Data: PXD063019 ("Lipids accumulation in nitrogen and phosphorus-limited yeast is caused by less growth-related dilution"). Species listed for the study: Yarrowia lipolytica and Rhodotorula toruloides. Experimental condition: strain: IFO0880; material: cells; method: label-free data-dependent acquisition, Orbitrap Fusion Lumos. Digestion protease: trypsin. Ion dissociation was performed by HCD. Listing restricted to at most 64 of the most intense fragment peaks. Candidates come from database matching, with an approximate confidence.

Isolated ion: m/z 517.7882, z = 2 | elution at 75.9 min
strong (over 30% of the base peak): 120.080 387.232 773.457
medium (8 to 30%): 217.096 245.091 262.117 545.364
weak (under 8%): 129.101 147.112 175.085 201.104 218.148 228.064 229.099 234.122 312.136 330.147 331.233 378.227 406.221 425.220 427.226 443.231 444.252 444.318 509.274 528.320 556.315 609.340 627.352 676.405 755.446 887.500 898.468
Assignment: FNPMTLLAK
Posterior probability: 0.99
Alternatives: none close
Formula: C48H79N11O12S; Error: -1.2 ppm; Matched intensity: 90%; Bond coverage: 8 of 8; Precursor neutral mass: 1033.562 Da; Stretches of unproven order: none
Assignments:
imm. F 120.080
y1-H2O 129.101
y1 147.112
int PM-CO 201.104
y2 218.148
int PM 229.099
a2 234.122
b2-NH3 245.091
b2 262.117
int PMT-H2O 312.136
int PMT 330.147
y3 331.233
y7-H2O²⁺ 378.227
y7²⁺ 387.232
int PMTL 443.231
y8²⁺ 444.252
y4 444.318
prec-NH3²⁺ 509.274
y5 545.364
int PMTLL 556.315
int PMTLLA 627.352
y6 676.405
y7-H2O 755.446
y7 773.457
y8 887.500